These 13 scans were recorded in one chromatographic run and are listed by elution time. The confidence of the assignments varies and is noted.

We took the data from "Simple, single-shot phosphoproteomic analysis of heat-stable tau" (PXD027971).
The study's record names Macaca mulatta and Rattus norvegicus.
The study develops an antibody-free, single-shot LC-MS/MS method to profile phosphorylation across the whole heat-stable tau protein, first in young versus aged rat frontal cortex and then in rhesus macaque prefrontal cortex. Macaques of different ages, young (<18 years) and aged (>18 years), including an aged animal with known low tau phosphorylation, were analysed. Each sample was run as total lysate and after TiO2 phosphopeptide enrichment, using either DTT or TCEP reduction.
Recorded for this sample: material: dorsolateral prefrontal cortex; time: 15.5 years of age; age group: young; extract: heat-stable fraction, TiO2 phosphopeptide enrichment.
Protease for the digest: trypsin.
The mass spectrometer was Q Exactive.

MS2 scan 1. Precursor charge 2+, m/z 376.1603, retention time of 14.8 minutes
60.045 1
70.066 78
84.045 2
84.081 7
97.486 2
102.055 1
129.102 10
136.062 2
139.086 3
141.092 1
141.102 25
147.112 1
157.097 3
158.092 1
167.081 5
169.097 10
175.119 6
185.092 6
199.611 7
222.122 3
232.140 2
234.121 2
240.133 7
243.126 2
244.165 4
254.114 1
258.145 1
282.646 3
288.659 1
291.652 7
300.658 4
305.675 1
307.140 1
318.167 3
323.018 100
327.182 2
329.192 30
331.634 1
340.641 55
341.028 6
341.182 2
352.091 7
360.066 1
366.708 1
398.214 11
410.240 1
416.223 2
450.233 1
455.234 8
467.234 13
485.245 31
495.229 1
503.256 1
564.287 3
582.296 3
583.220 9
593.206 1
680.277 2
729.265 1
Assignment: APSS[Phospho]PGR, probability 90%; else APS[Phospho]SPGR, probability 5%
Same sequence; the site is what is uncertain.
Monoisotopic mass: 750.3062 Da | Precursor mass error: -0.2 ppm
Peaks accounted for, assuming the first:
immonium S	60.045
immonium P	70.066
a2	141.102
internal-PS-CO	157.097
y1-NH3	158.092
internal-PS-H2O	167.081
b2	169.097
y1	175.119
internal-PS	185.092
y4-H3PO4^2	199.611
y2	232.140
y5-H3PO4^2	243.126
y6-H3PO4^2	291.652
y3	329.192
y6-H2O^2	331.634
y6^2	340.641
internal-PSS[Phospho]	352.091
y4-H3PO4	398.214
y5-H3PO4	485.245
y6-H3PO4	582.296
y5	583.220
y6	680.277

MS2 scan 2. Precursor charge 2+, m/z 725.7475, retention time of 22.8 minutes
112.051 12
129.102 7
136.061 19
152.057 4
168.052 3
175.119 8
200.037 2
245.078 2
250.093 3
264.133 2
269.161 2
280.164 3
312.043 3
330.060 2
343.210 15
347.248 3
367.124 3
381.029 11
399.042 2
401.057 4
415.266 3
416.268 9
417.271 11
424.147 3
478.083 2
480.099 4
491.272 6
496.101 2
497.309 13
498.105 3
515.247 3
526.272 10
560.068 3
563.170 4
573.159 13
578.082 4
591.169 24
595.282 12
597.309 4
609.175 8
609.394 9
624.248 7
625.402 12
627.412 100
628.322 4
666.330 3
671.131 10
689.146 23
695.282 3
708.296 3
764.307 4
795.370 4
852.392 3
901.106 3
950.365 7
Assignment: EDGTGES[Phospho]AGGS[Phospho]PAR, probability 80%; else EDGT[Phospho]GESAGGS[Phospho]PAR, probability 10%
Same sequence; the site is what is uncertain.
Peaks accounted for, assuming the first:
y1	175.119
b2	245.078
y3	343.210
y6-H3PO4	526.272
y7-H3PO4	597.309
y6	624.248
y7	695.282
y8-H3PO4	764.307
y10-H3PO4	950.365

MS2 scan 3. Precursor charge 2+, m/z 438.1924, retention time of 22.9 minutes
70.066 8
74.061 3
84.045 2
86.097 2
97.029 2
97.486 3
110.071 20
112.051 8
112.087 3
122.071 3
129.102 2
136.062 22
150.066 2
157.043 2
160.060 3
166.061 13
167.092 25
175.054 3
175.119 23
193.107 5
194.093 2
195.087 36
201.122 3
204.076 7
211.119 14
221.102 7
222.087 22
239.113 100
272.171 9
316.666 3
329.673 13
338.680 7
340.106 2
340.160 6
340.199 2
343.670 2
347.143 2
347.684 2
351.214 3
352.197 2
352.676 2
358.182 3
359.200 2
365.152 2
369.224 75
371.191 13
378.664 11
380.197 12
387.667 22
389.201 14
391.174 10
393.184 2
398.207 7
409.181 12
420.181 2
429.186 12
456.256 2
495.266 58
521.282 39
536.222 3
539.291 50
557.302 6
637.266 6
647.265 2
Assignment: THTS[Phospho]PPR, probability 98%
Monoisotopic mass: 874.3698 Da | Precursor mass error: +0.5 ppm
Peaks accounted for:
immonium P	70.066
a1	74.061
immonium H	110.071
immonium R-NH3	112.087
y1	175.119
a2	211.119
b2-H2O	221.102
b2	239.113
y2	272.171
y6-H3PO4^2	338.680
b3	340.160
y3-H2O	351.214
y3-NH3	352.197
y3	369.224
y6-H2O^2	378.664
y6^2	387.667
prec-H3PO4^2	389.201
b4-H3PO4	409.181
prec-H2O^2	429.186
y4	536.222
y5-H3PO4	539.291
y5	637.266

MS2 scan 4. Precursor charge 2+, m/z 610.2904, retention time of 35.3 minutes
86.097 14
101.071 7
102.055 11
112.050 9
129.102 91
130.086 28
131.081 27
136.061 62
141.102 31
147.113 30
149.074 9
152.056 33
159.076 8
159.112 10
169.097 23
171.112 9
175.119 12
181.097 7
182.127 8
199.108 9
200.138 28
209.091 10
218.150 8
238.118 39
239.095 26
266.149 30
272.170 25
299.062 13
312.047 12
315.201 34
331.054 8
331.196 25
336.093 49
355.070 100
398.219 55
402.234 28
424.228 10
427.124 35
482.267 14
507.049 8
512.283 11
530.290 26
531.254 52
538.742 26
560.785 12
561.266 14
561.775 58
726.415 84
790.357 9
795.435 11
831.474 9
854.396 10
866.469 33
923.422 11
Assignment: SAPAS[Phospho]PVQSPAK, probability 99%
Monoisotopic mass: 1218.5646 Da | Precursor mass error: +1.4 ppm | Protein match: Adducin 2 (ADD2, F7CGX1)
Peaks accounted for:
immonium Q	101.071
y1-H2O	129.102
y1-NH3	130.086
a2	131.081
y1	147.113
b2	159.076
y2-H2O	200.138
y2	218.150
b3-H2O	238.118
y3	315.201
internal-PAS[Phospho]	336.093
y8-H3PO4^2	398.219
y4	402.234
y10-H3PO4^2	482.267
y5-H2O	512.283
y5	530.290
y10^2	531.254
y7	726.415
y8-H3PO4	795.435
y9-H3PO4	866.469

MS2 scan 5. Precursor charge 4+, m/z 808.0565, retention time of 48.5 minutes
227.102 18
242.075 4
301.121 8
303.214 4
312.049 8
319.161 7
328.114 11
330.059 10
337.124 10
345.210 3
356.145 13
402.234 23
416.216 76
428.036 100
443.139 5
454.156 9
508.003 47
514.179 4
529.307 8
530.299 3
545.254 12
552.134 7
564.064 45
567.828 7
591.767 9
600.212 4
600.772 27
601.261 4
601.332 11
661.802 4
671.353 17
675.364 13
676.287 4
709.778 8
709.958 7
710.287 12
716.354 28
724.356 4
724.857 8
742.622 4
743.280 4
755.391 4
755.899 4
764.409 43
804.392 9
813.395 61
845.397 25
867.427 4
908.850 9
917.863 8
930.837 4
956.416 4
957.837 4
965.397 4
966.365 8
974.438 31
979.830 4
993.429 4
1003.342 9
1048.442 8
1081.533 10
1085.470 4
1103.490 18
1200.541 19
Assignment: DPDDAS[Phospho]EAHGS[Phospho]SSREEAGAPEEEDAQGPTK, probability 20%; else DPDDAS[Phospho]EAHGSSS[Phospho]REEAGAPEEEDAQGPTK, probability 20%; else DPDDAS[Phospho]EAHGSS[Phospho]SREEAGAPEEEDAQGPTK, probability 15%; else DPDDASEAHGS[Phospho]SS[Phospho]REEAGAPEEEDAQGPTK, probability 10%
Same sequence; the site is what is uncertain.
Peaks accounted for, assuming the first:
b3	328.114
y3	345.210
internal-PEE	356.145
y4	402.234
b4	443.139
b5	514.179
y5	530.299
y11-H2O^2	591.767
internal-PEEED	600.212
y11^2	600.772
y6	601.332
y7	716.354
y8	845.397
b18-H3PO4^2	930.837
y9-H2O	956.416
b19-H3PO4^2	966.365
y9	974.438
b18^2	979.830
y10-H2O	1085.470
y10	1103.490
y11	1200.541

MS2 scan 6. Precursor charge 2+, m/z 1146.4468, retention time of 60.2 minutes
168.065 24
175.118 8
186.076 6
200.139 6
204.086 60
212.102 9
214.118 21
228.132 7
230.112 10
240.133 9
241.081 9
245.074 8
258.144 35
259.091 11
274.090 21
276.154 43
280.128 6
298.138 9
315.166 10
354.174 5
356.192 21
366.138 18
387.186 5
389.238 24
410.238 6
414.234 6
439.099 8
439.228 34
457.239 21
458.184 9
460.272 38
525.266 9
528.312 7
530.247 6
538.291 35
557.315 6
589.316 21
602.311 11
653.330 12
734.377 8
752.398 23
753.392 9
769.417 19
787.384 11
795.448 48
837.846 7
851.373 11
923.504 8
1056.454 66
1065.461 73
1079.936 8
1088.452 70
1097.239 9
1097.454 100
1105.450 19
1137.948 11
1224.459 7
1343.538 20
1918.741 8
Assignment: ESVAS[Phospho]GDDRAEEDM[Oxidation]DEALEK, probability 45%; else ESVAS[Phospho]GDDRAEEDM[Oxidation]DEAIEK, probability 45%
The sequence fits with Ile and with Leu.
Peaks accounted for, assuming the first:
y2-H2O	258.144
y2	276.154
b3-H2O	298.138
b4	387.186
y3	389.238
y4	460.272
y5	589.316
y7-CH4SO	787.384
y7	851.373
prec-H3PO4^2	1097.454
b13-H3PO4	1343.538
b18-H3PO4	1918.741

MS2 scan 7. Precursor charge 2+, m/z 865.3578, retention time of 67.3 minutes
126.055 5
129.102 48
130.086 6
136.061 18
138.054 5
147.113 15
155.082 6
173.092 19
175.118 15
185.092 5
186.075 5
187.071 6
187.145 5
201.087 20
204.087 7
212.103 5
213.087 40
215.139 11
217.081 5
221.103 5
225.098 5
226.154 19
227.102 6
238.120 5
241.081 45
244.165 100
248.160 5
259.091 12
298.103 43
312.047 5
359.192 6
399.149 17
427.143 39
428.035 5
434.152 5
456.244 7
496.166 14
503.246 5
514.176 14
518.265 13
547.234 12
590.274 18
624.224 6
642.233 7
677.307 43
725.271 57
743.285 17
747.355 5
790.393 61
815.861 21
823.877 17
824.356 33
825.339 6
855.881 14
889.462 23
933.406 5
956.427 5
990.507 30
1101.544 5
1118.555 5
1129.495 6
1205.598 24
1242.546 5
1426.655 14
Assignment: [Acetyl]-S[Phospho]EGESQTVLSSGSDPK, probability 99%
Monoisotopic mass: 1728.7091 Da | Precursor mass error: -4.7 ppm
Peaks accounted for:
y1-H2O	129.102
y1-NH3	130.086
y1	147.113
internal-DP-CO	185.092
internal-EG	187.071
internal-DP	213.087
internal-ES	217.081
y2-H2O	226.154
b2-H3PO4	241.081
y2	244.165
b3-H3PO4	298.103
y3	359.192
b4-H3PO4	427.143
y5	503.246
b5-H3PO4	514.176
y6	590.274
b6-H3PO4	642.233
y7	677.307
b7-H3PO4	743.285
y8	790.393
y9	889.462
y10	990.507
y11-NH3	1101.544
b11-H3PO4	1129.495
y12	1205.598

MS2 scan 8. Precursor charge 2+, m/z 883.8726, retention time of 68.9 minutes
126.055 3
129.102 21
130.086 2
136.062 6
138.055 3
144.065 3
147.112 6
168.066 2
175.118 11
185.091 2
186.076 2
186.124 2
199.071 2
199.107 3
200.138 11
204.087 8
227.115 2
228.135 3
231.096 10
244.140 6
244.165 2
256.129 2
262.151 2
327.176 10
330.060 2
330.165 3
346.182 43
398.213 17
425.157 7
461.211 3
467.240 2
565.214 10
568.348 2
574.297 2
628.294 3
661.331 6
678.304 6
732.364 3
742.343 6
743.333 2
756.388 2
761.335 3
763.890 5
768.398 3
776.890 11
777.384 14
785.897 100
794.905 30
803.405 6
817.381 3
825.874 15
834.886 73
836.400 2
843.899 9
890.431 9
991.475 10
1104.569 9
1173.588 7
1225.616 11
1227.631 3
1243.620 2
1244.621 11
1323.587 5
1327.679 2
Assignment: SRT[Phospho]AS[Phospho]LTSAASIDGNR, probability 80%; else S[Phospho]RTAS[Phospho]LTSAASIDGNR, probability 10%
Same sequence; the site is what is uncertain.
Peaks accounted for, assuming the first:
y1	175.118
b2-NH3	227.115
b2	244.140
b3-H3PO4	327.176
y3	346.182
b4-H3PO4	398.213
b3	425.157
y4	461.211
b5-H3PO4	565.214
y5	574.297
y6	661.331
b6-H3PO4	678.304
y7	732.364
y8	803.405
prec-H3PO4^2	834.886
y9	890.431
y10	991.475
y11	1104.569
y12-H3PO4	1173.588
y13-H3PO4	1244.621
b13-H3PO4	1323.587

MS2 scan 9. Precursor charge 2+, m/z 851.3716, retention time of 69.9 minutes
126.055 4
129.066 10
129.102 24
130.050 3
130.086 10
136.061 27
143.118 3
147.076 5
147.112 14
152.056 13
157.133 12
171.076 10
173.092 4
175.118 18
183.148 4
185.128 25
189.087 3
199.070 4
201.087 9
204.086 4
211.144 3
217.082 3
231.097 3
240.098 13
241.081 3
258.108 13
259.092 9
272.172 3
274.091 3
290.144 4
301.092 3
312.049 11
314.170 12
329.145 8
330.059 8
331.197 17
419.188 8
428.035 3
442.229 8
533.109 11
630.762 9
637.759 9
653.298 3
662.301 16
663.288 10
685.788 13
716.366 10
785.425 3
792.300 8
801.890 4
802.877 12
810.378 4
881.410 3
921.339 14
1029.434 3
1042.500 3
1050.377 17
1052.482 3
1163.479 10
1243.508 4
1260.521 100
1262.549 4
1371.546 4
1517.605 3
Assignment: IAEQPLEEEEDEDR, probability 90%
Monoisotopic mass: 1700.7377 Da | Precursor mass error: -5.3 ppm
Peaks accounted for:
a2	157.133
internal-AE-CO	173.092
y1	175.118
internal-PL-CO	183.148
b2	185.128
internal-AE	201.087
internal-PL	211.144
internal-EE-CO	231.097
internal-EQ-H2O	240.098
internal-EE-H2O	241.081
internal-EQ	258.108
internal-EE	259.092
y2	290.144
b3	314.170
internal-AEQ	329.145
y3	419.188
b4	442.229
y10^2	630.762
y11-H2O^2	685.788
y6	792.300
y7	921.339
y8	1050.377
y9	1163.479
y10	1260.521
y11-NH3	1371.546
y12	1517.605

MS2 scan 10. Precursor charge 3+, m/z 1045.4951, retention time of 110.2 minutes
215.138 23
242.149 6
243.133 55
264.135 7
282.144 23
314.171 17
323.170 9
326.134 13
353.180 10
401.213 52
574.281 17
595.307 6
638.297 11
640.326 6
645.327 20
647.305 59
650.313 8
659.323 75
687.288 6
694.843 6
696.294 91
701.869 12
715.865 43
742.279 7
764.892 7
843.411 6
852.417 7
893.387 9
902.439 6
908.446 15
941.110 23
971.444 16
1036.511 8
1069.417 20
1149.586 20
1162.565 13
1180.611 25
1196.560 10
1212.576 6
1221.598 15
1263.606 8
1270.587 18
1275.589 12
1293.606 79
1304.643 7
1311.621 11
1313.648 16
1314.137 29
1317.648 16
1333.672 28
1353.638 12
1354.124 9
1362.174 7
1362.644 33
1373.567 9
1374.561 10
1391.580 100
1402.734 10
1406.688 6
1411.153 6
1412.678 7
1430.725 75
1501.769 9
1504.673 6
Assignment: LEAPPSPSLGSGLGTEHLPPQPTESSS[Phospho]PER, probability 50%; else LEAPPSPSLGSGLGTEHLPPQPTES[Phospho]SSPER, probability 25%; else LEAPPSPSLGSGLGTEHLPPQPTESS[Phospho]SPER, probability 10%
Same sequence; the site is what is uncertain.
Protein match: Capping protein, Arp2/3 and myosin-I linker protein 2 (CARMIL2, A0A1D5QSG7)
Peaks accounted for, assuming the first:
a2	215.138
b2	243.133
internal-PPS-H2O	264.135
internal-PPS	282.144
b3	314.171
internal-PPQ	323.170
internal-APPS	353.180
y3	401.213
b6	595.307
y12-H3PO4^2	647.305
internal-PPQPTE	650.313
y12-H2O^2	687.288
y12^2	696.294
y6	742.279
y27^3	941.110
y9-H3PO4	971.444
y9	1069.417
y11-H3PO4	1196.560
y24-H3PO4^2	1221.598
y24^2	1270.587
y12-H3PO4	1293.606
y26-H3PO4^2	1313.648
y26-NH3^2	1354.124
y27-H3PO4^2	1362.174
y12-H2O	1373.567
y12-NH3	1374.561
y12	1391.580
y13-H3PO4	1406.688
y27^2	1411.153
y13	1504.673

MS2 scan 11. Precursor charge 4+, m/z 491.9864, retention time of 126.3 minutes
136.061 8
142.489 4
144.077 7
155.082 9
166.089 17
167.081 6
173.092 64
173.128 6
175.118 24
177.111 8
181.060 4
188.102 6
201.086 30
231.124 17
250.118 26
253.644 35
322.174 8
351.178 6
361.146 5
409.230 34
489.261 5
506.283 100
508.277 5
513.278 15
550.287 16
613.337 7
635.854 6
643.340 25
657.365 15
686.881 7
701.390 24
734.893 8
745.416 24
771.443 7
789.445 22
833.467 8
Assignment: AEES[Phospho]PTEELKKHPPHR, probability 95%
Monoisotopic mass: 1963.9153 Da | Precursor mass error: +0.6 ppm
Peaks accounted for:
a2	173.092
y1	175.118
b2	201.086
y4^2	253.644
y5^2	322.174
y3	409.230
y4-NH3	489.261
y4	506.283
y10^2	635.854
y5	643.340
y6	771.443

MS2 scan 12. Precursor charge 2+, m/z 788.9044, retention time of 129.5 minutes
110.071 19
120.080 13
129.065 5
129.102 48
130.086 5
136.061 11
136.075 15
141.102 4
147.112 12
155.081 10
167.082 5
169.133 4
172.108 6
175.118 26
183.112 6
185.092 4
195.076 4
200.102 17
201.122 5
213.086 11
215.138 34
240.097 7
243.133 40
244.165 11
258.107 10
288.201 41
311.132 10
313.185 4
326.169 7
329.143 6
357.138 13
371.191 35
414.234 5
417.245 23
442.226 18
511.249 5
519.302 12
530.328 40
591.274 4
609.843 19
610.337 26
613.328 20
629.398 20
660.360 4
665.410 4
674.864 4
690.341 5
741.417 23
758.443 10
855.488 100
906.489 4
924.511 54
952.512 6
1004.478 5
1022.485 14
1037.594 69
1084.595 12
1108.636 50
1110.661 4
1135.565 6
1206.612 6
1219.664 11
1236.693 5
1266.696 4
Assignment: LEQALS[Phospho]PEVLELR, probability 99%
Monoisotopic mass: 1575.7909 Da | Precursor mass error: +2.1 ppm
Peaks accounted for:
internal-QA-CO	172.108
y1	175.118
internal-QA	200.102
a2	215.138
internal-EQ-H2O	240.097
b2	243.133
internal-EQ	258.107
y2	288.201
internal-EQA-H2O	311.132
internal-QAL	313.185
internal-PEV	326.169
internal-EQA	329.143
b3	371.191
a4	414.234
y3	417.245
b4	442.226
y9-H3PO4^2	519.302
y4	530.328
y5	629.398
y6-NH3	741.417
y6	758.443
y7	855.488
y8-H3PO4	924.511
y8-H2O	1004.478
y8	1022.485
y9-H3PO4	1037.594
y10-H3PO4	1108.636
y9	1135.565
y10	1206.612
y11-H3PO4	1236.693

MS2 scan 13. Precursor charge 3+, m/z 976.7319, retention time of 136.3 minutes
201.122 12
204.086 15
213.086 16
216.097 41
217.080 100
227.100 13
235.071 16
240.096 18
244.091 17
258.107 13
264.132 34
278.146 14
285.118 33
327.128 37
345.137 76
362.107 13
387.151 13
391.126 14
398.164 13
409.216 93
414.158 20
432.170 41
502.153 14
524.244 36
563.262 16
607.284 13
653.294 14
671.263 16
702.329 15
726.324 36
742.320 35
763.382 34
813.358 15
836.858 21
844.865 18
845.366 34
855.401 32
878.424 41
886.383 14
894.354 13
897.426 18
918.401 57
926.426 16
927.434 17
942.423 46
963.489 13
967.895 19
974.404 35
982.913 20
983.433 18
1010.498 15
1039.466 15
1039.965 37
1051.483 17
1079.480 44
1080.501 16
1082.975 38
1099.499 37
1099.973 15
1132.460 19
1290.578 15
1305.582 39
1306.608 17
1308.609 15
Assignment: SEQSSM[Oxidation]SIEFGQES[Phospho]PEHSLAM[Oxidation]DFSR, probability 99%
Monoisotopic mass: 2927.1627 Da | Precursor mass error: +3.8 ppm
Peaks accounted for:
internal-SI	201.122
internal-QS	216.097
b2	217.080
internal-PE	227.100
internal-SM[Oxidation]	235.071
internal-EQ-H2O	240.096
internal-EQ	258.107
b3-H2O	327.128
b3	345.137
y3	409.216
b4-H2O	414.158
b4	432.170
y4	524.244
y5-CH4SO	607.284
y11^2	653.294
y6	742.320
y15-H3PO4^2	844.865
y15-H3PO4^2 isotope	845.366
y7	855.401
y16-H3PO4^2	918.401
y8	942.423
y17-H3PO4^2	982.913
y18-H3PO4^2	1039.466
y18-H3PO4^2 isotope	1039.965
y9	1079.480
y19-H3PO4^2	1082.975
y11	1305.582